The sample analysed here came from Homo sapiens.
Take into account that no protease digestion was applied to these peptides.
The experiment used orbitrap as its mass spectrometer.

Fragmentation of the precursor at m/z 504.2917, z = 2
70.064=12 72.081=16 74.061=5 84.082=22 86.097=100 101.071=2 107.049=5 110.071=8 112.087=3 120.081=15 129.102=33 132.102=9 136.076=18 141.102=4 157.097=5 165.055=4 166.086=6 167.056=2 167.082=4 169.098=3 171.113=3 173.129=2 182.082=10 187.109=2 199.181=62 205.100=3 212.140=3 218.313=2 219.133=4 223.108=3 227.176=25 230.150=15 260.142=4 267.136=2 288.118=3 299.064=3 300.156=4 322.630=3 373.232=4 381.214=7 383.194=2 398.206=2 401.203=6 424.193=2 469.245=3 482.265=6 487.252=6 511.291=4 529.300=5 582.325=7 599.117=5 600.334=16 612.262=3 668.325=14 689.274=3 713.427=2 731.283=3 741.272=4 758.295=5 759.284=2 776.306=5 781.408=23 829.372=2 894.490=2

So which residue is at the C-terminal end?
Tyrosine (Y).

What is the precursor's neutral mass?
1006.569 Da, the result of (m/z minus 1.00728) times 2.

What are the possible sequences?
IILGETKAY, firm

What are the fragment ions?
74.061 imm T, 84.082 imm K-NH3, 86.097 imm L/I, 136.076 imm Y, 171.113 int LG, 182.082 y1, 199.181 a2, 212.140 int TK-H2O, 227.176 b2, 230.150 int TK, 288.118 int GET, 300.156 int LGE, 381.214 y3, 401.203 int LGET, 482.265 y4, 668.325 y6, 781.408 y7, 894.490 y8

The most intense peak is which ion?
For m/z 86.097, the assignment is imm L/I: the immonium ion of leucine or isoleucine.